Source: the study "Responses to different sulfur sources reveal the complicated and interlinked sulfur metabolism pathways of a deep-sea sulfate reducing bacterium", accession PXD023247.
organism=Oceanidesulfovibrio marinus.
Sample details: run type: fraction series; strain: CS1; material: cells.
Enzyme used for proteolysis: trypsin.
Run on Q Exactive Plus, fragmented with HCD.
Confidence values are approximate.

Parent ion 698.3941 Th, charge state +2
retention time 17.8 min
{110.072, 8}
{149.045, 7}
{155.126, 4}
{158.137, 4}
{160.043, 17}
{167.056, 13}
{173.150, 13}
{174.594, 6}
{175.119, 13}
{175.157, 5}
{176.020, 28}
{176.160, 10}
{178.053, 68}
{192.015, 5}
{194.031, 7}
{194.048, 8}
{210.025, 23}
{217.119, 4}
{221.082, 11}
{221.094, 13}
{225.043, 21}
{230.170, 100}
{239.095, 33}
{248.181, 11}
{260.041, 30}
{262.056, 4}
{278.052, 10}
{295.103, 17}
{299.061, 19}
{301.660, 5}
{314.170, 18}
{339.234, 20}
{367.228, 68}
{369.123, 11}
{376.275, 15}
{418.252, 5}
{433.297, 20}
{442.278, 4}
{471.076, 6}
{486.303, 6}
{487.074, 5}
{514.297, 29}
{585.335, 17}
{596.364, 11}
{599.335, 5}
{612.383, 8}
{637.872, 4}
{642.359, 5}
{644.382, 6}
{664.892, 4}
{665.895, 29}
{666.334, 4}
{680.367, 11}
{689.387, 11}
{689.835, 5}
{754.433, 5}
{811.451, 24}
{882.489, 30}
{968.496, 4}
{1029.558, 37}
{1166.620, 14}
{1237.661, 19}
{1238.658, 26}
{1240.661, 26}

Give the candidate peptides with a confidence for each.
[TMT6plex]-HFAGGTYGK[TMT6plex]
Reliability: 99%

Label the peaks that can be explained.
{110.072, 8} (imm(H))
{149.045, 7} (unknown)
{155.126, 4} (unknown)
{158.137, 4} (unknown)
{160.043, 17} (unknown)
{167.056, 13} (unknown)
{173.150, 13} (unknown)
{174.594, 6} (unknown)
{175.119, 13} (unknown)
{175.157, 5} (unknown)
{176.020, 28} (unknown)
{176.160, 10} (unknown)
{178.053, 68} (unknown)
{192.015, 5} (unknown)
{194.031, 7} (unknown)
{194.048, 8} (unknown)
{210.025, 23} (unknown)
{217.119, 4} (unknown)
{221.082, 11} (unknown)
{221.094, 13} (unknown)
{225.043, 21} (unknown)
{230.170, 100} (whole tag)
{239.095, 33} (unknown)
{248.181, 11} (unknown)
{260.041, 30} (unknown)
{262.056, 4} (unknown)
{278.052, 10} (unknown)
{295.103, 17} (unknown)
{299.061, 19} (unknown)
{301.660, 5} (unknown)
{314.170, 18} (unknown)
{339.234, 20} (a1)
{367.228, 68} (b1)
{369.123, 11} (unknown)
{376.275, 15} (y1)
{418.252, 5} (unknown)
{433.297, 20} (y2)
{442.278, 4} (unknown)
{471.076, 6} (unknown)
{486.303, 6} (a2)
{487.074, 5} (unknown)
{514.297, 29} (b2)
{585.335, 17} (b3)
{596.364, 11} (y3)
{599.335, 5} (unknown)
{612.383, 8} (unknown)
{637.872, 4} (unknown)
{642.359, 5} (b4)
{644.382, 6} (unknown)
{664.892, 4} (unknown)
{665.895, 29} (unknown)
{666.334, 4} (unknown)
{680.367, 11} (unknown)
{689.387, 11} (precursor-18^2)
{689.835, 5} (unknown)
{754.433, 5} (y5)
{811.451, 24} (y6)
{882.489, 30} (y7)
{968.496, 4} (unknown)
{1029.558, 37} (y8)
{1166.620, 14} (unknown)
{1237.661, 19} (unknown)
{1238.658, 26} (unknown)
{1240.661, 26} (unknown)

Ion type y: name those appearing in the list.
y1, y2, y3, y5, y6, y7 and y8.